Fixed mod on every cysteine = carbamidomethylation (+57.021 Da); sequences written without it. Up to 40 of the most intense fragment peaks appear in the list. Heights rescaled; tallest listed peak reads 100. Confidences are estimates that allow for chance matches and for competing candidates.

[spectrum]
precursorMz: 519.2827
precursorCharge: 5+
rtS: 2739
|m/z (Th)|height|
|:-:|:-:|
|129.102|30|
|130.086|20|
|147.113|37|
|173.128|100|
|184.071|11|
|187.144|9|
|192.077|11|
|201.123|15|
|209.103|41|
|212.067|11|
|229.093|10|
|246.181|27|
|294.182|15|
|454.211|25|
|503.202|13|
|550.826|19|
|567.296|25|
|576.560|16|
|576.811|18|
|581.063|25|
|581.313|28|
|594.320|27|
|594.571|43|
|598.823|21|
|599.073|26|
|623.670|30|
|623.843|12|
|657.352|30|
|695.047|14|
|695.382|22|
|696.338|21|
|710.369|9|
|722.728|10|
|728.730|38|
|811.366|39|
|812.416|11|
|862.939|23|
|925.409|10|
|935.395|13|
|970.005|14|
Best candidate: TVAHTLTSSATRHEQRVLTQEVK
Match probability: 90%
Modified residues: none
Calculated mass: 2591.3780 Da
Cleavages seen: 8 of 22
Protein: Protein 4.1 homolog isoform X1 (LOC113494423, A0A7E5VJS5)
Species: Trichoplusia ni
Order taken from the database: T1-V2, A3-H4, S8-E14, Q15-E21
What each peak is: 147.11 [y1]; 246.18 [y2]; 550.83 [y9++]; 623.67 [y16+++]; 657.35 [y17+++]; 695.05 [y18+++]; 728.73 [y19+++]; 201.12 [b2]; 129.10 [y1-H2O]; 130.09 [y1-NH3]; 173.13 [a2]; 695.38 [y18+++ iso1]

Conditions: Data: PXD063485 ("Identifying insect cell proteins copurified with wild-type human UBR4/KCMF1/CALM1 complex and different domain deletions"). The sample is from Trichoplusia ni. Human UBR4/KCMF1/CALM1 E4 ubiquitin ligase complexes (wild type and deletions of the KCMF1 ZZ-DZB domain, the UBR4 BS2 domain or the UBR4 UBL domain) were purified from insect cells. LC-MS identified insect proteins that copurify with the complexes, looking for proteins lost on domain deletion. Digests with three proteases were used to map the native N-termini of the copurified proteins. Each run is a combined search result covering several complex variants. Conditions of this sample: strain: High Five cells; material: purified recombinant human UBR4/KCMF1/CALM1 complex with copurified insect proteins; extract: HisTrap affinity and size-exclusion purification. Enzyme used for proteolysis: trypsin. How were the spectra acquired? On Orbitrap Exploris 480, using HCD.